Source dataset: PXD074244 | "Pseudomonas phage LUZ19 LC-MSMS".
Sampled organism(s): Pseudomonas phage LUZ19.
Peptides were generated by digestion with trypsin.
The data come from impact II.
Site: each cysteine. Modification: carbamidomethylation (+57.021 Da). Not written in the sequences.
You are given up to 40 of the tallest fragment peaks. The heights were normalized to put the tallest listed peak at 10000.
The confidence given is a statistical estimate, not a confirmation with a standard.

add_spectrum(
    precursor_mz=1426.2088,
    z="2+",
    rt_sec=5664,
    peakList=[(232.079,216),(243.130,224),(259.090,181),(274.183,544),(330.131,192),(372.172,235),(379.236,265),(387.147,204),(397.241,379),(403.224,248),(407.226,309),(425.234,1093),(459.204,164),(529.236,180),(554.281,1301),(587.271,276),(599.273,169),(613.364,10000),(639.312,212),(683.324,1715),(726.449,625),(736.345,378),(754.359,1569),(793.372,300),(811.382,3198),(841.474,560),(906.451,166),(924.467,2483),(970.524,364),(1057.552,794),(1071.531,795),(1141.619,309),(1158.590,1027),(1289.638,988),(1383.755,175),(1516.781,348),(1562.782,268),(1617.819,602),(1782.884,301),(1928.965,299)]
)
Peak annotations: internal EE (259.090), y2 (274.183), internal EEA (330.131), internal EEAG (387.147), a4 (397.241), y3 (403.224), b4-H2O (407.226), b4 (425.234), internal SLEE (459.204), b5 (554.281), y5 (613.364), b6 (683.324), y6 (726.449), b7-H2O (736.345), b7 (754.359), b8-H2O (793.372), b8 (811.382), y7 (841.474), b9-H2O (906.451), b9 (924.467), y8 (970.524), y9 (1057.552), b10 (1071.531), y10 (1158.590), y11 (1289.638), y13 (1516.781), b14 (1562.782), y14 (1617.819)
Shortlist:
1. [Gln->pyro-Glu]-QLSLEEAGLFYTNIMTSEDIPLEVR - firm, 99%
PTMs: cyclisation to pyroglutamate on the N-terminus
Elemental formula: C127H199N29O43S
Precursor mass error: +1.2 ppm
Share of listed intensity explained: 92%
Bond coverage: 18 of 24
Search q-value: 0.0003
Protein's organism: Pseudomonas phage
Observed mass: 2850.403 Da
Residues the ladder does not order: Q1-L4, N13-I14, P21-L22, V24-R25